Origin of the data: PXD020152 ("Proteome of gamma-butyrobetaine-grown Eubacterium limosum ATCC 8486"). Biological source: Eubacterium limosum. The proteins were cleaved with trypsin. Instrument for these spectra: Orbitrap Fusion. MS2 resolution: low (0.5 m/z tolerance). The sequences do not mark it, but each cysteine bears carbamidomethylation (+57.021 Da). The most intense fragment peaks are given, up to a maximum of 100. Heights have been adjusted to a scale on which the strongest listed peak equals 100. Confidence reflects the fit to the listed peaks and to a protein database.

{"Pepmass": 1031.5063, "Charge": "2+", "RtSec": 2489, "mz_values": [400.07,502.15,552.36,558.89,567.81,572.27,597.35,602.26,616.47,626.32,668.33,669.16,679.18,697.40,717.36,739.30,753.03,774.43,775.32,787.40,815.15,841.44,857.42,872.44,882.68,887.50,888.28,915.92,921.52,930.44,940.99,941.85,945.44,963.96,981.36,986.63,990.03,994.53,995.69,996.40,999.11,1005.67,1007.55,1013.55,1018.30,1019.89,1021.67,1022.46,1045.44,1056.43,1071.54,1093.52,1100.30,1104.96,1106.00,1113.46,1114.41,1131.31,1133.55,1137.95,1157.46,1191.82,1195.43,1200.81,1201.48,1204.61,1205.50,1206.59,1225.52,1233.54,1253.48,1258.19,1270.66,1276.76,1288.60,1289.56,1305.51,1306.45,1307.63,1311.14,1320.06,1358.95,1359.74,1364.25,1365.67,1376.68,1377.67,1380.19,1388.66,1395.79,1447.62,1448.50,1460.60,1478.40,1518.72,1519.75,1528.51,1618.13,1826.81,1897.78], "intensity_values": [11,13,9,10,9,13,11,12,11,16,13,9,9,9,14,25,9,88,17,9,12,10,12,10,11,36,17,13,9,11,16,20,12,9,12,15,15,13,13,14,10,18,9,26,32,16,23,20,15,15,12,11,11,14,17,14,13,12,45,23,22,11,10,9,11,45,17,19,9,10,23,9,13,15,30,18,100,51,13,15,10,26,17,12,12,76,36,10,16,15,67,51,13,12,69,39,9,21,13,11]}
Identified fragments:
ion	m/z
y6	602.26
y7 +D	717.36
y8 +G	774.43
y9 +L	887.50
y11 +DM	1133.55
y12 +A	1204.61
y13 +T	1305.51
y14 +A	1376.68
y15 +A	1447.62
y16 +A	1518.72
b13	1288.60
b15 +GD	1460.60
b6-H2O	597.35
b7-H2O	668.33
b8-H2O	739.30
b9-NH3	841.44
b12-H2O	1157.46
b13-H2O	1270.66
b19-H2O	1826.81
y8 13C	775.32
y12 13C	1205.50
b13 13C	1289.56
y13 13C	1306.45
y14 13C	1377.67
y15 13C	1448.50
y16 13C	1519.75
Likeliest peptide: TLN[+0.9840]DVAAATADMLGDLAEAAK 90%
Error: +2.2 ppm
Backbone bonds with an ion: 10 of 20
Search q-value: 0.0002